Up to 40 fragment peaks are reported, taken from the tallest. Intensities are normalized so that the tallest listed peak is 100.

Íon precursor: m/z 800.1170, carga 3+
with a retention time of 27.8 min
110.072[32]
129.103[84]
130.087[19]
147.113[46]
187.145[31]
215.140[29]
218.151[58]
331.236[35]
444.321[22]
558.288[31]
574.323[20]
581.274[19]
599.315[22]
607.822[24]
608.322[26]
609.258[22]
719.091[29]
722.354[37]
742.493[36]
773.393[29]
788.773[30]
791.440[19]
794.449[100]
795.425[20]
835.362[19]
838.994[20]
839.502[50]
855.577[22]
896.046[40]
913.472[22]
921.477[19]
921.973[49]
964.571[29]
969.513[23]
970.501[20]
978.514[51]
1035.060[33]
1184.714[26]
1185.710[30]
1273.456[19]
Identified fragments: 147.113: y1, 218.151: y2, 331.236: y3, 444.321: y4, 742.493: y7, 855.577: y8, 1184.714: y11, 838.994: y16++, 609.258: b5, 722.354: b6, 558.288: b10++, 607.822: b11++, 921.477: b17++, 129.103: y1-H2O, 130.087: y1-NH3, 599.315: b11-NH3++, 969.513: b18-NH3++, 581.274: a5, 794.449: p-NH3+++, 187.145: int(TI-CO), 215.140: int(TI), 110.072: H immonium, 608.322: b11++ iso1, 1185.710: y11 iso1
ID: EDLNHLGAHKVNNTIGQILLAK (99%)
Theoretical neutral mass: 2397.3128 Da | Mass error: +6.8 ppm | Bonds covered: 11 of 21 | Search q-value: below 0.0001 | From protein: Tryptophan synthase beta chain (trpB-1, Q72FX8) | Protein positions: 88-109 | Species: Nitratidesulfovibrio vulgaris | Stretches of unproven order: E1-H5, G7-K10, N12-T14, G16-Q17

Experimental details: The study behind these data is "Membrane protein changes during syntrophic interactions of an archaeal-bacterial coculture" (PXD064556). The study's record names Nitratidesulfovibrio vulgaris str. Hildenborough and Methanococcus maripaludis S2. The protease used was trypsin. Peptides were fragmented with HCD and the spectra were recorded on Orbitrap Exploris 480.